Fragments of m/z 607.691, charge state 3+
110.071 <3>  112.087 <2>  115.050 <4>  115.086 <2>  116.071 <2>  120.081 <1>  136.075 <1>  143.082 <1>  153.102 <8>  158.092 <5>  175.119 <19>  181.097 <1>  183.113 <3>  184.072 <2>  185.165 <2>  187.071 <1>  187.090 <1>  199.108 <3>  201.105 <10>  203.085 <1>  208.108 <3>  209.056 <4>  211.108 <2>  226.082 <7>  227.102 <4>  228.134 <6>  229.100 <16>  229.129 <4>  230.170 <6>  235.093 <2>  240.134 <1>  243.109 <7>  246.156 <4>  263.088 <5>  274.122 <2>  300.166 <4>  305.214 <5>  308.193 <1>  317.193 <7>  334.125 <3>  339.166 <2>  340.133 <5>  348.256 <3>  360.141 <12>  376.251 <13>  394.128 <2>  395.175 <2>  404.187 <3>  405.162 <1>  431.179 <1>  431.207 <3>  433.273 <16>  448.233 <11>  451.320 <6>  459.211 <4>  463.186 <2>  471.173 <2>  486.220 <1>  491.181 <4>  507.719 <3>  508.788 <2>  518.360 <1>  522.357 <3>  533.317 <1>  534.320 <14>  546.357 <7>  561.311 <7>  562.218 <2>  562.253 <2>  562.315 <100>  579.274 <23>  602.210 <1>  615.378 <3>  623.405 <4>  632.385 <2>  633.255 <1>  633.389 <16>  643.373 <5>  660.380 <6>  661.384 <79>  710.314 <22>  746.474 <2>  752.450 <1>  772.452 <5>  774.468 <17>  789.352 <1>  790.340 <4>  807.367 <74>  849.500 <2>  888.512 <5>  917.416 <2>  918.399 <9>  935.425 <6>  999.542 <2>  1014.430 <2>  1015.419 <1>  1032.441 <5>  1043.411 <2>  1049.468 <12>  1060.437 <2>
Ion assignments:
451.320: y_1 +K[TMTpro]
522.357: y_2 +A
623.405: y_3 +T
752.450: y_4 +E
849.500: y_5 +P
433.273: b_1 +[TMTpro]-Q
546.357: b_2 +L
772.452: b_4 +PE
518.360: a_2
305.214: tag ion
Peptide: [TMTpro]-QLPELSPETAK[TMTpro] (very likely)
Formula: C69[13C]14H139N15[15N]4O25; Monoisotopic mass: 1820.0541 Da; Intensity explained: 7%; Protein match: Isoform 10 of Sorbin and SH3 domain-containing protein 2 (SORBS2, O94875-10); Organism: Homo sapiens; Measured neutral mass: 1820.051 Da; Order not shown by the fragments: P3-E4, L5-S6
Likely also present: [TMTpro]-AGEVINQPMMMAAR (3+), giving y_1 175.119, y_2 246.156, y_3 317.193, y_4 448.233, b_3 562.315, y_5 579.274, b_4 661.384, y_6 710.314, b_5 774.468, y_7 807.367, b_6 888.512, y_8 935.425, y_9 1049.468

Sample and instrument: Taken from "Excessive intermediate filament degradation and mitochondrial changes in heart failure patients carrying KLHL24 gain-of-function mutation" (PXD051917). Taxon: Homo sapiens. Proteins were cut into peptides with trypsin. Peptides were fragmented with HCD and the spectra were recorded on Orbitrap Exploris 480.